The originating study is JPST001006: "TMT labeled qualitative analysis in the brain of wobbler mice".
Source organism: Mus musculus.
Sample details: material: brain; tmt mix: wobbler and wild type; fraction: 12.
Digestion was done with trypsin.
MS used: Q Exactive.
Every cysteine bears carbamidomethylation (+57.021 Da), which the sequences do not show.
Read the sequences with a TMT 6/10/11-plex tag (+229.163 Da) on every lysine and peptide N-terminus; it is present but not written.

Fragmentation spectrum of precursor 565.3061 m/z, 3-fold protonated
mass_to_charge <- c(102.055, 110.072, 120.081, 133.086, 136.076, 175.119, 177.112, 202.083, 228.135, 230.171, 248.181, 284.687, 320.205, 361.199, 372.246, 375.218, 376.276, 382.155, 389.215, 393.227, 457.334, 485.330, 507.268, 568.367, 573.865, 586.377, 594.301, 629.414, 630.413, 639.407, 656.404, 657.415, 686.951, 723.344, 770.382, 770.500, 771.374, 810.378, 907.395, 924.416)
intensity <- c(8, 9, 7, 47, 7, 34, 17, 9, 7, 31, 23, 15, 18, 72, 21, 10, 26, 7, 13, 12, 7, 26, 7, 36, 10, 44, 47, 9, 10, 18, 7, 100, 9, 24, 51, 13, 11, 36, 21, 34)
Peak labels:
  102.055 imm(E)
  120.081 imm(F)
  175.119 y1
  202.083 int NS
  228.135 int LN
  230.171 tag ion
  372.246 b2
  375.218 y3-H2O
  393.227 y3
  457.334 a3
  485.330 b3
  507.268 y4
  568.367 b4-H2O
  586.377 b4
  594.301 y5
  639.407 b5-H2O
  657.415 b5
  723.344 y6
  770.500 b6
  810.378 y7
  907.395 y8-NH3
  924.416 y8
Sequence: AAITALNSESNFAR
How sure: confident, 99%
Modified residues: only the fixed ones
Formula: C70[13C]4H121N20[15N]O24
Mass error: -2.0 ppm
Bond coverage: 11 of 13
Termini: one end was not made by the enzyme
Order not fixed by the main ion series: A1-A2, F12-A13